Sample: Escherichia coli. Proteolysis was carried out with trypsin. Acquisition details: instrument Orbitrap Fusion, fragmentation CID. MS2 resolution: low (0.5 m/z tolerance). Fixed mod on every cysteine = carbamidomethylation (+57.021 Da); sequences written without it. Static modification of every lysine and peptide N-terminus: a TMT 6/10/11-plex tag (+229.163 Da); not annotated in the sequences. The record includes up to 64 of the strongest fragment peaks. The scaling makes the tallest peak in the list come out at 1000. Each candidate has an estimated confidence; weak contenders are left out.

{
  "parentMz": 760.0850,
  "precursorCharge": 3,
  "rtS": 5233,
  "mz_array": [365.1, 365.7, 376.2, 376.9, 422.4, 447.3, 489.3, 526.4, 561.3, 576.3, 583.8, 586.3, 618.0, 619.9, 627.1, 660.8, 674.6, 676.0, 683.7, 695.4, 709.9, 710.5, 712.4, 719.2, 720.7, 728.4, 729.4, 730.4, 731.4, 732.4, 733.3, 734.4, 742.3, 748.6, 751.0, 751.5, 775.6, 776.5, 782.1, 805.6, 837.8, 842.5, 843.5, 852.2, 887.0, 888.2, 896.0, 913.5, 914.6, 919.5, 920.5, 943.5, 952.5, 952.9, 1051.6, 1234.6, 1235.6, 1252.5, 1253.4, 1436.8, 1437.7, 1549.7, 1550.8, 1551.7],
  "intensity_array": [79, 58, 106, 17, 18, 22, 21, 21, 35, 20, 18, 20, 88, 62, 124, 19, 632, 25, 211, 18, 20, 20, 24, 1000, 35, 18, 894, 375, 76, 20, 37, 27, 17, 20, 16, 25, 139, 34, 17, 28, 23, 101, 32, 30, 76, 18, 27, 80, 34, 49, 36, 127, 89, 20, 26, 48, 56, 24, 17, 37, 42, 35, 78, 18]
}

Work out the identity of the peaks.
y_1 = 376.2, y_2 = 447.3, y_3 = 561.3, y_5 = 729.4, y_5++ = 365.1, y_6 = 842.5, y_7 = 913.5, b_4 = 586.3, b_5 = 733.3, b_6 = 919.5, b_9 = 1252.5, b_9++ = 627.1, b_10++ = 683.7, b_11 = 1436.8, b_11++ = 719.2, b_12 = 1549.7, b_12++ = 775.6, b_16++ = 952.5, y_5-NH3 = 712.4, b_9-H2O = 1234.6, b_9-H2O++ = 618.0, b_10-H2O++ = 674.6, y_5 isotope = 730.4, y_6 isotope = 843.5, y_7 isotope = 914.6, b_6 isotope = 920.5, b_9 isotope = 1253.4

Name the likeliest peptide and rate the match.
{"EGGIFWMDSLAIPANAK": 0.99}

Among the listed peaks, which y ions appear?
y1, y2, y3, y5, y6 and y7.

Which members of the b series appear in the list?
b4, b5, b6, b9, b10, b11, b12 and b16.

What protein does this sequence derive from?
Spermidine/putrescine-binding periplasmic protein (potD, P0AFK9), residues 250 to 266.